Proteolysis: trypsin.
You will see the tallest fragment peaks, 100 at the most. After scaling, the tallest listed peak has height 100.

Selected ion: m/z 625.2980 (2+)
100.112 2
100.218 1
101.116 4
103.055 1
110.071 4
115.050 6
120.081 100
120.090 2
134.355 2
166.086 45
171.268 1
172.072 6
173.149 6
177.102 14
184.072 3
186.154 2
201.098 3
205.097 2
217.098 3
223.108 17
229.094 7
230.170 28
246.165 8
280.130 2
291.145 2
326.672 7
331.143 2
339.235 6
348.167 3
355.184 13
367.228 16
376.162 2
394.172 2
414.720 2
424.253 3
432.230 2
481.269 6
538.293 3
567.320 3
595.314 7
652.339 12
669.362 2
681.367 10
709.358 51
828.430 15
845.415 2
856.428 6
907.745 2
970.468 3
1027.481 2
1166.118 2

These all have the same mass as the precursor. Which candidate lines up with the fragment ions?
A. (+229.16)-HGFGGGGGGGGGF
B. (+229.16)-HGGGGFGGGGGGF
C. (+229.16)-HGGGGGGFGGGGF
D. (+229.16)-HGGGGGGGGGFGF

Candidate C. b and y ions matched in the spectrum: 9 for A, 12 for B, 16 for C and 12 for D.

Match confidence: firm
Identified fragments:
110.07	H immonium
115.05	GG internal
120.08	F immonium
166.09	y1
172.07	GGG internal
205.10	y2-H2O
223.11	y2
229.09	GGGG internal
230.17	tag ion
280.13	y3
326.67	b6++
339.24	a1
355.18	b7++
367.23	b1
394.17	y5
424.25	b2
481.27	b3
538.29	b4
567.32	a5
595.31	b5
652.34	b6
681.37	a7
709.36	b7
828.43	a8
856.43	b8
970.47	b10
1027.48	b11